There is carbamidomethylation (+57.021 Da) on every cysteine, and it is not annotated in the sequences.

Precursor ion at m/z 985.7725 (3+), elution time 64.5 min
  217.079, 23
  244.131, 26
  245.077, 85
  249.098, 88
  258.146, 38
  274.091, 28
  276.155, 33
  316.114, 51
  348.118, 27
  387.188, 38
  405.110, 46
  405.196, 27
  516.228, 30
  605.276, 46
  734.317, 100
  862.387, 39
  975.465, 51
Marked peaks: int(ES) (217.079), int(DK) (244.131), int(DE) (245.077), y2-H2O (258.146), y2 (276.155), b3 (316.114), y3-H2O (387.188), int(DEC) (405.110), y3 (405.196), y4-H2O (516.228), y5 (605.276), y6 (734.317), y7 (862.387), y8 (975.465)
Peptide call: EADECIESEDKTLAEM[Oxidation]LLQEAEEEK
ID confidence: 0.90
Could also be: none
Formula: C120H195N29O53S2
Mass error: +2.0 ppm
Explained intensity: 82%
Bond coverage: 7 of 24
Protein match: Olfactomedin-like protein 1 (OLFML1, Q6UWY5)
Residues: 107-131
Species: Homo sapiens
Residues whose order the peaks leave open: E1-D3, E4-L17, A21-E22, E24-K25

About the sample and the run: The sample was taken from Homo sapiens. The sample: material: skin, hip; extract: cellular fraction (NaCl/CHAPS). Cleavage enzyme: trypsin. Data were collected on LTQ Orbitrap Velos.